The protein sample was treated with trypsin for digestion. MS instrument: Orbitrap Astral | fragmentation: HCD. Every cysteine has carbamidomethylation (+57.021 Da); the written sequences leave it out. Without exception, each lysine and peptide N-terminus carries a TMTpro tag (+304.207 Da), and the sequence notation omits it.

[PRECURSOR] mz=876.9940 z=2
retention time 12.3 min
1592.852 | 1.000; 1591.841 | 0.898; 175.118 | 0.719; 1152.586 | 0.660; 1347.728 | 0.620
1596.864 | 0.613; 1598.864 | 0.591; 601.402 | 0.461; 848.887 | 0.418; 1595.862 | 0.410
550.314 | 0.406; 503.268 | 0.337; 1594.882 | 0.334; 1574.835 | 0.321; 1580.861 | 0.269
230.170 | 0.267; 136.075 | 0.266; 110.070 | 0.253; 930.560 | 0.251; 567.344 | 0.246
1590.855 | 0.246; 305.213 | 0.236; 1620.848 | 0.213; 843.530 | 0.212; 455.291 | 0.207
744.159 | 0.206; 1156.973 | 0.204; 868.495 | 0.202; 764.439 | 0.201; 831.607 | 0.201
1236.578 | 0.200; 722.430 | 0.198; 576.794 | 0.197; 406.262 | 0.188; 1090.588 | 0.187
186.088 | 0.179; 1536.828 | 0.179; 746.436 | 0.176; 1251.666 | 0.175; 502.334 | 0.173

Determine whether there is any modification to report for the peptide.
No, none.

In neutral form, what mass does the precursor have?
(m/z − 1.00728) × 2 = 1751.973 Da.

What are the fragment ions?
y1+ = 175.118, tag ion = 305.213, b1+ = 406.262, y4+ = 502.334, b3+ = 550.314, y5+ = 601.402, y7+ = 843.530, y8+ = 930.560, y9+ = 1090.588, b8+ = 1152.586, b9+ = 1251.666, y12+ = 1347.728

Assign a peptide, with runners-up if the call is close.
TGSLCSLEVLITR 99%

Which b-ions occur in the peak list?
b1, b3, b8 and b9.

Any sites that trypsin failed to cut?
None were missed.

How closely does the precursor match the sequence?
The expected m/z is 876.9961, making the error -2.4 ppm.